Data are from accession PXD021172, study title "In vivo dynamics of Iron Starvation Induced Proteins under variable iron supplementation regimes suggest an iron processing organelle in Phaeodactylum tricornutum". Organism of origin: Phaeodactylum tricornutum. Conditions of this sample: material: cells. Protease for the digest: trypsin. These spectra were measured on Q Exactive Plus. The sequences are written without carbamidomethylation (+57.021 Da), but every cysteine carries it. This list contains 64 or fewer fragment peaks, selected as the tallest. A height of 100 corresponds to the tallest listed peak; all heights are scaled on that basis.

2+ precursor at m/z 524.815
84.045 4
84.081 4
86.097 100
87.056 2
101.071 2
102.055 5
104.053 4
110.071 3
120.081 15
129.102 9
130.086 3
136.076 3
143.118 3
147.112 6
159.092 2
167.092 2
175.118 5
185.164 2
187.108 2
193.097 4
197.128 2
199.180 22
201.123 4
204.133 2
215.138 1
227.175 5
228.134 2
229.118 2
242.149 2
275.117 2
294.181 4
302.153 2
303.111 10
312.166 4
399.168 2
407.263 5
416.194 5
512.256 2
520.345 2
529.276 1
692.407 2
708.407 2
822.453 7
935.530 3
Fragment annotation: [(147.112, "y1+ +K"), (294.181, "y2+ +F"), (407.263, "y3+ +L"), (520.345, "y4+ +I"), (708.407, "y6+ +GM"), (822.453, "y7+ +N"), (935.530, "y8+ +L"), (227.175, "b2+ +IL"), (529.276, "b5+ +NGM"), (129.102, "y1-H2O+"), (130.086, "y1-NH3+"), (512.256, "b5-NH3+"), (199.180, "a2+"), (228.134, "LN internal"), (302.153, "GMI internal"), (303.111, "NGM internal"), (416.194, "LNGM internal"), (84.081, "Imm-K-NH3"), (86.097, "Imm-L/I"), (87.056, "Imm-N"), (104.053, "Imm-M"), (120.081, "Imm-F")]
Proposed peptide: ILNGMILFK
Confidence: 0.99
Modified residues: none; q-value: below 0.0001; Protein match: Large ribosomal subunit protein uL5c (rpl5, A0T0J1); Protein's organism: Phaeodactylum tricornutum; Neutral mass: 1047.615 Da